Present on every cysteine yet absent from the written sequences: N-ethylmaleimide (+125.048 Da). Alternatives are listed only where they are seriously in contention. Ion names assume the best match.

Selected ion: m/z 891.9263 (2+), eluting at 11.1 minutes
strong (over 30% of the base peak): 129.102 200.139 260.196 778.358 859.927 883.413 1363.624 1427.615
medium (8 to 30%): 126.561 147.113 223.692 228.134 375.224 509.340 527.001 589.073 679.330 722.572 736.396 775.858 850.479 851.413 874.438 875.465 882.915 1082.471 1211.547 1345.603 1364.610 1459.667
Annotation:
- 147.113: y_1+
- 260.196: y_2+
- 375.224: y_3+
- 1211.547: y_10+
- 1427.615: y_12+
- 778.358: y_13++
- 228.134: b_2+
- 129.102: y_1-H2O+
- 1363.624: y_12-CH4SO+
- 200.139: a_2+
- 859.927: precursor-CH4SO++
- 882.915: precursor-H2O++
- 883.413: precursor-NH3++
Sequence: NLKSEEEM(ox)KSSEDLK
Probability correct: 0.90
Elemental formula: C72H123N19O31S; Monoisotopic mass: 1781.8353 Da; Error: +1.5 ppm; Intensity explained: 68%; Bond coverage: 6 of 14; Taxon: Rattus norvegicus; Neutral mass: 1781.838 Da

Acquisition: Sample source (organism): Rattus norvegicus. Conditions of this sample: material: cardiac mitochondria; treatment: ex vivo ischemia-reperfusion; medium: hyperglycemic Krebs-Henseleit buffer. Digestion was done with trypsin. Source instrument: Q Exactive HF.